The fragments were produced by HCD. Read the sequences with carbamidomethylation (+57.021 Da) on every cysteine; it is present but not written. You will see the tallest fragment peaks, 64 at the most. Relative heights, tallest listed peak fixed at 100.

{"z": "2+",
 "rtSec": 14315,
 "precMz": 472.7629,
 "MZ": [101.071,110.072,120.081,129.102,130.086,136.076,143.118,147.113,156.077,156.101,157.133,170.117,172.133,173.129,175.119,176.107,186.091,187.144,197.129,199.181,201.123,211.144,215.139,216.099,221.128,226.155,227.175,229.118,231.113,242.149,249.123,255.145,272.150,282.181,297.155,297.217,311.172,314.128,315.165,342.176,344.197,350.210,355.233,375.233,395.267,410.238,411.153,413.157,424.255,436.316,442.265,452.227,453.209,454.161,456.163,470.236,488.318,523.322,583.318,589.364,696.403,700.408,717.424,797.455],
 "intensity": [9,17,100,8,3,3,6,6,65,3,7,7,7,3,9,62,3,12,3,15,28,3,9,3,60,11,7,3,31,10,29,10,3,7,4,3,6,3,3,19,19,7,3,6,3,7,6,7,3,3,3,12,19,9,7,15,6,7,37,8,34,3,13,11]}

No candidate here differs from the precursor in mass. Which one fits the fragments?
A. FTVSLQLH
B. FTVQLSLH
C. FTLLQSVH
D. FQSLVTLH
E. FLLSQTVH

Answer: C
Matched b and y ions: 4 for A, 4 for B, 8 for C, 2 for D and 3 for E.

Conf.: firm, 99%
Peak annotations: y1 (156.077), y2 (255.145), y3 (342.176), y4 (470.236), y5 (583.318), y6 (696.403), y7 (797.455), b2 (249.123), y4-H2O (452.227), y4-NH3 (453.209), b2-H2O (231.113), b3-H2O (344.197), a2 (221.128), TL-CO internal (187.144), TL-H2O internal (197.129), LL-CO internal (199.181), TL internal (215.139), QS internal (216.099), LL internal (227.175), LQ internal (242.149), QSV-H2O internal (297.155), QSV internal (315.165), LLQ internal (355.233), LLQS internal (442.265), imm. Q (101.071), imm. H (110.072), imm. F (120.081)